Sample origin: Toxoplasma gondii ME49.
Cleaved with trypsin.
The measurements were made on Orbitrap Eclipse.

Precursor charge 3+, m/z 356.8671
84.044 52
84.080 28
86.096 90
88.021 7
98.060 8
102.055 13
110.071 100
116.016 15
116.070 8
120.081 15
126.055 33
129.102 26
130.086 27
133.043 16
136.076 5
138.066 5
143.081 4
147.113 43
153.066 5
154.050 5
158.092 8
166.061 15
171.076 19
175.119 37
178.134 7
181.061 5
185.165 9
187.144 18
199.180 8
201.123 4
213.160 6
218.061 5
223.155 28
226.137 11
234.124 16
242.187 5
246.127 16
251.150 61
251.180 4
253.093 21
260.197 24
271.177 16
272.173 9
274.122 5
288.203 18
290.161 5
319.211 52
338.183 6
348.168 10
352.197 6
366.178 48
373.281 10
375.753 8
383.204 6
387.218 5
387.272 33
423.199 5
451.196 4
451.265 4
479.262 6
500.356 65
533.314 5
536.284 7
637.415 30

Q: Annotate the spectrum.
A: 147.11 y(1) +K, 260.20 y(2) +L, 373.28 y(3) +L, 187.14 y(3) 2+, 533.31 y(4) +C[+57.0215], 251.15 b(2) +LH, 366.18 b(3) +D, 479.26 b(4) +I, 536.28 b(5) +G, 129.10 y(1)-H2O, 130.09 y(1)-NH3, 242.19 y(2)-H2O, 348.17 b(3)-H2O, 223.16 a(2), 338.18 a(3), 451.27 a(4), 218.06 int GC[+57.0215], 246.13 int C[+57.0215]L-CO, 253.09 int HD, 274.12 int C[+57.0215]L, 423.20 int HDIG, 84.08 K-NH3 immonium, 86.10 L/I immonium, 110.07 H immonium, 133.04 C(cam) immonium

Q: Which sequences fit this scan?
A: LHDIGC[+57.0215]LLK (99%)

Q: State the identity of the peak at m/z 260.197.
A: mz=260.197; ion=y(2); description=the last 2 residues (LK), charge 1+

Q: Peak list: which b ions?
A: b2, b3, b4 and b5.